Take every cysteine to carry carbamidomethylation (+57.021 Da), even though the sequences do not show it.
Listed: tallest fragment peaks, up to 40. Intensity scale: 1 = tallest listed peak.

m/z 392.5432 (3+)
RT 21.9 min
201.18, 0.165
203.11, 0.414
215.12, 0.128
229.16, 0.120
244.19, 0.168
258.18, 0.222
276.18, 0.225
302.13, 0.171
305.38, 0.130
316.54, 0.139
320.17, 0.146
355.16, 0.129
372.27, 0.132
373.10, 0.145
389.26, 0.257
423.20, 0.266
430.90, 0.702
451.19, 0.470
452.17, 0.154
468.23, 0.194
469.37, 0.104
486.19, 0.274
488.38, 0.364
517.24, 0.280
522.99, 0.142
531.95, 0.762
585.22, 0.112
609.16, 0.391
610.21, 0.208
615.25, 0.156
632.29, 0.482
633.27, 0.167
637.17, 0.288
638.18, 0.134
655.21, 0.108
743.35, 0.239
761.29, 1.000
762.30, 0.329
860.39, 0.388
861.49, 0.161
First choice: ISDVEDKIEK
Confidence: high
Alternatives: none in contention
Elemental formula: C50H86N12O20; Precursor error: -0.3 ppm; Bond coverage: 8 of 9; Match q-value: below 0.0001; Protein: Protein YwqH (ywqH, P96720); Position in protein: 18-27; Protein's organism: Bacillus subtilis; Neutral mass: 1174.608 Da; Stretches of unproven order: E9-K10
Interpreted peaks:
m/z 201.18: b2
m/z 258.18: y2-H2O
m/z 276.18: y2
m/z 316.54: y5(2+)
m/z 372.27: y6-H2O(2+) or y3-NH3
m/z 389.26: y3
m/z 430.90: y7(2+)
m/z 451.19: b8(2+)
m/z 488.38: y8(2+)
m/z 517.24: y4
m/z 531.95: y9(2+)
m/z 632.29: y5
m/z 633.27: y5 isotope
m/z 761.29: y6
m/z 762.30: y6 isotope
m/z 860.39: y7
m/z 861.49: y7 isotope

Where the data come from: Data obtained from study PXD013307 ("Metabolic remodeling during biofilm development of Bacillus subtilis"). Source species: Bacillus subtilis subsp. subtilis NCIB 3610 = ATCC 6051 = DSM 10. Sample details: strain: NCIB 3610; material: pellicle biofilm cells; time: 28 h. Digest: trypsin. Fragmentation used: HCD. Low-resolution MS/MS; allow 0.5 m/z on fragment masses.